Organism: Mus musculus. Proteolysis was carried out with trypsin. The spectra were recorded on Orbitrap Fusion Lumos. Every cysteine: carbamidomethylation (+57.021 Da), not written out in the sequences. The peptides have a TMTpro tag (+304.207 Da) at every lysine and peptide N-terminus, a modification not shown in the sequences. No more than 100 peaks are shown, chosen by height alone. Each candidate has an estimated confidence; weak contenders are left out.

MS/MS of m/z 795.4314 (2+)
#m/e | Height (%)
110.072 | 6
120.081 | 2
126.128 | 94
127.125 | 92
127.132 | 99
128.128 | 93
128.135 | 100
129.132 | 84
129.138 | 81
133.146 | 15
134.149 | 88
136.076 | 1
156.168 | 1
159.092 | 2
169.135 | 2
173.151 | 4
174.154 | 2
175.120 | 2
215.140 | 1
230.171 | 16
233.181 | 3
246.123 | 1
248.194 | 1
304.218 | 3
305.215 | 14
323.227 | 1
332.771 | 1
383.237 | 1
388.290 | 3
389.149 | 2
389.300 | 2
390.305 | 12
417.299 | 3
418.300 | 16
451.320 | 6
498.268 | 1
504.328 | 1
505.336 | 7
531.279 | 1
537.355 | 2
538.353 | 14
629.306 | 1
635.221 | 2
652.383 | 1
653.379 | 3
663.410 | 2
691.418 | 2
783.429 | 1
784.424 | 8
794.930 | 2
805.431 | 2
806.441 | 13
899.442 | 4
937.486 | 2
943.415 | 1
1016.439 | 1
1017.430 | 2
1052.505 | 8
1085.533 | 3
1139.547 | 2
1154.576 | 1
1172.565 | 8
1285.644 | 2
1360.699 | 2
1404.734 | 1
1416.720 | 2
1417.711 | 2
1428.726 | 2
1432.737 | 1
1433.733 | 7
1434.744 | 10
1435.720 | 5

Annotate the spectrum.
451.320 → y1
538.353 → y2
653.379 → y3
784.424 → y4
899.442 → y5
1085.533 → y6
1172.565 → y7
418.300 → b1
505.336 → b2
691.418 → b3
806.441 → b4
937.486 → b5
1052.505 → b6
1139.547 → b7
1154.576 → y7-H2O
390.305 → a1
663.410 → a3
389.149 → internal-SWD
159.092 → Imm-W
305.215 → intact tag
126.128 → reporter ion
127.125 → reporter ion
127.132 → reporter ion
128.128 → reporter ion
128.135 → reporter ion
129.132 → reporter ion
129.138 → reporter ion
133.146 → reporter ion
134.149 → reporter ion

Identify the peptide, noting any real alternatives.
{"ISWDMDSK": "99%"}

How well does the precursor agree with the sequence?
Error in ppm: +4.2 (calculated m/z 795.4281).

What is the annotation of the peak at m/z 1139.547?
The ion b7 accounts for m/z 1139.547: the first 7 residues (ISWDMDS), charge 1+.

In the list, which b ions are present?
b1, b2, b3, b4, b5, b6 and b7.

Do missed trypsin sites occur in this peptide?
No site was missed.